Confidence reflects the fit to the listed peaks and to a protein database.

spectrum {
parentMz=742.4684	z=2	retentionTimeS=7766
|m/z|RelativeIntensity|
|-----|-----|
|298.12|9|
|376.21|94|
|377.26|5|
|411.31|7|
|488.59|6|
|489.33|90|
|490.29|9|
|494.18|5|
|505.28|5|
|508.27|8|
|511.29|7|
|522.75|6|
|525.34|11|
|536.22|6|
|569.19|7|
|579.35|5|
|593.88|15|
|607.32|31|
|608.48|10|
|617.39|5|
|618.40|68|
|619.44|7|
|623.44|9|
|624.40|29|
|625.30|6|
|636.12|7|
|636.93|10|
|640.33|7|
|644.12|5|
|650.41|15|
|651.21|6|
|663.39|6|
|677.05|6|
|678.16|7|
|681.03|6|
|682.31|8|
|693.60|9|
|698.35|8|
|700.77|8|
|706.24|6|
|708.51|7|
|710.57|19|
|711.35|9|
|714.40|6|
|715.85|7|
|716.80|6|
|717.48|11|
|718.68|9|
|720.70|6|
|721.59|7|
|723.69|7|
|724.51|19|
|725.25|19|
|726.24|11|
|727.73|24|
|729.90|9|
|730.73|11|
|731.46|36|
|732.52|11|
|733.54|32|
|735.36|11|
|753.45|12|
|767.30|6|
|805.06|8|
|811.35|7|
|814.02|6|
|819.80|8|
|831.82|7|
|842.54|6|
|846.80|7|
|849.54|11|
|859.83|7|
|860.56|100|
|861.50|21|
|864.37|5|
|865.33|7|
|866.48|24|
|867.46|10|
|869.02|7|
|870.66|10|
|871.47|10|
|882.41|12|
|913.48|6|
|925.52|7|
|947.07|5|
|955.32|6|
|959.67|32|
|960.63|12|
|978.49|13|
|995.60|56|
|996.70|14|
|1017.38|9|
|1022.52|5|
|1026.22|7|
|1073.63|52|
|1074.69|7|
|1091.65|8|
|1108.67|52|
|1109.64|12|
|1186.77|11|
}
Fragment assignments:
376.21	y1
489.33	y2
618.40	y3
731.46	y4
860.56	y5
959.67	y6
1073.63	y7
1186.77	y8
593.88	y8(2+)
650.41	y9(2+)
298.12	b3
411.31	b4
525.34	b5
624.40	b6
753.45	b7
866.48	b8
995.60	b9
1108.67	b10
842.54	y5-H2O
508.27	b5-NH3
735.36	b7-H2O
849.54	b8-NH3
978.49	b9-NH3
1091.65	b10-NH3
733.54	precursor-H2O(2+)
377.26	y1 isotope
490.29	y2 isotope
619.44	y3 isotope
625.30	b6 isotope
732.52	y4 isotope
861.50	y5 isotope
867.46	b8 isotope
960.63	y6 isotope
996.70	b9 isotope
1074.69	y7 isotope
1109.64	b10 isotope
Call: IALLNVELELK[TMT6plex] 0.99
Modifications: a TMT 6/10/11-plex tag on K11; Chemical formula: C66[13C]4H123N14[15N]O19; Calculated mass: 1482.9224 Da; Explained intensity: 63%; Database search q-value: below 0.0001; Taxon: Homo sapiens

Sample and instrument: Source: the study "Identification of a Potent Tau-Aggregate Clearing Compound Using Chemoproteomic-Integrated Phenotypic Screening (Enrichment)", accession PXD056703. Derived from Homo sapiens. Recorded for this sample: strain: SH-SY5Y; material: cell lysate; extract: streptavidin enrichment of probe-labelled proteins. The protein sample was treated with trypsin for digestion. Spectra were acquired by CID fragmentation; the instrument was Orbitrap Fusion Lumos. Low-resolution MS/MS; allow 0.5 m/z on fragment masses.